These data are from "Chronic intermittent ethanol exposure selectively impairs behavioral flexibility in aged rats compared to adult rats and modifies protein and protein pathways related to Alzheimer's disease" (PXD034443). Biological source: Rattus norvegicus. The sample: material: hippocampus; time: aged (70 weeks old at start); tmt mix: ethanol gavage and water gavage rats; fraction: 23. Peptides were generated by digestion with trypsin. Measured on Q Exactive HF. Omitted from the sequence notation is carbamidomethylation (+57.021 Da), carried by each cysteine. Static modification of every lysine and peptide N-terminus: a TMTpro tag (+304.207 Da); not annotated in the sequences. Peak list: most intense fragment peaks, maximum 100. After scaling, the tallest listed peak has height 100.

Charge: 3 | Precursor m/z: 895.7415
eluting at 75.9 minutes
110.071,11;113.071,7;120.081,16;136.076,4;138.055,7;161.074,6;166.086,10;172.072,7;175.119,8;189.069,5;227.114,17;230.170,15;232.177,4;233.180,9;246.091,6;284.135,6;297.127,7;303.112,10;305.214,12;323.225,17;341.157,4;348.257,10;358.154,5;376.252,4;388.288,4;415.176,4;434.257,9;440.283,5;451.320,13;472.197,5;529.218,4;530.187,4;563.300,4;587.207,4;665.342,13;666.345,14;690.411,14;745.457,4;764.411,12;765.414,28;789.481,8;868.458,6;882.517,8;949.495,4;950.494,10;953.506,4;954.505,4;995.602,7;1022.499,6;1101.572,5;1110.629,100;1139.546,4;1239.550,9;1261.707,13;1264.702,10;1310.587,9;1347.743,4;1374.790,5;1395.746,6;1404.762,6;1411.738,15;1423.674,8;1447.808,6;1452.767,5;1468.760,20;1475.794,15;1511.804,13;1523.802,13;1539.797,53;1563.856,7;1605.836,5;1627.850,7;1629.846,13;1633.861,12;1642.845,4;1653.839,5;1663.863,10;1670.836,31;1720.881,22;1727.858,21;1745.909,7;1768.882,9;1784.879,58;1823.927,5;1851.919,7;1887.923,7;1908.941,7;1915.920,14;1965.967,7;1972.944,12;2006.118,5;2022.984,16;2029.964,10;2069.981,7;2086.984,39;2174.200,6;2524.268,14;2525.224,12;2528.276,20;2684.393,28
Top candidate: EEKDPGM(ox)GAMGGMGGGMGGGMF [60%]; EEKDPGMGAM(ox)GGMGGGMGGGMF [35%]
The fragments leave the site open.
Source protein: 60 kDa heat shock protein, mitochondrial (Hspd1, P63039); Position in protein: 552-573; Neutral mass: 2684.203 Da
Assignments for the first candidate: 120.081 = imm. F | 166.086 = y1 | 172.072 = internal-GGG | 246.091 = internal-MGG | 297.127 = y2 | 303.112 = internal-GGMG | 305.214 = intact tag | 434.257 = b1 | 563.300 = b2 | 995.602 = b3 | 1110.629 = b4 | 1264.702 = b6 | 1347.743 = b7-CH4SO | 1404.762 = b8-CH4SO | 1411.738 = b7 | 1468.760 = b8 | 1475.794 = b9-CH4SO | 1511.804 = a9 | 1539.797 = b9 | 1642.845 = a10 | 1663.863 = b11-CH4SO | 1670.836 = b10 | 1720.881 = b12-CH4SO | 1727.858 = b11 | 1784.879 = b12 | 1851.919 = b13-CH4SO | 1887.923 = a13 | 1908.941 = b14-CH4SO | 1915.920 = b13 | 1965.967 = b15-CH4SO | 1972.944 = b14 | 2022.984 = b16-CH4SO | 2029.964 = b15 | 2086.984 = b16